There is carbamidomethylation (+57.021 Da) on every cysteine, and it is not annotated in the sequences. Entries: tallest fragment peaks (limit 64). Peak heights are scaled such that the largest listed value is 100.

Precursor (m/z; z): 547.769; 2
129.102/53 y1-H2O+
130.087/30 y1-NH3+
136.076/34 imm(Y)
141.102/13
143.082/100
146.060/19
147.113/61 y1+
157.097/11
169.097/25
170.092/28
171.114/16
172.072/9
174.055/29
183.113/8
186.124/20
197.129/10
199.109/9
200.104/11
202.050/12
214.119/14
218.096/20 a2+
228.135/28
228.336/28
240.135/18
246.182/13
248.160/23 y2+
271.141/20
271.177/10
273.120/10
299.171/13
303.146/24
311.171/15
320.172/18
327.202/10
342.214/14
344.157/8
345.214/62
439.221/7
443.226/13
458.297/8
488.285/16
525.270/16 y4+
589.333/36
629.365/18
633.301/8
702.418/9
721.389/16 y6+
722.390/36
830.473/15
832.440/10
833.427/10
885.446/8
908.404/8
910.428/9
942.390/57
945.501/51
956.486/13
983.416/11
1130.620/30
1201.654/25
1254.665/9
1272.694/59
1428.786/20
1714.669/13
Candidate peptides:
1) NMQPVNYTK | fairly high
Monoisotopic mass: 1093.5226 Da
Share of listed intensity explained: 18%
Protein match: Class B acid phosphatase (aphA, A0AAX2J241)

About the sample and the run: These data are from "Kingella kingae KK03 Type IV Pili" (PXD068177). The sample originates from Kingella kingae PYKK081. Sample details: strain: KK03; genotype: wild type; material: purified type IV pili; medium: chocolate agar. The proteins had been digested by trypsin. Tandem mass spectra were obtained on Orbitrap Exploris 480.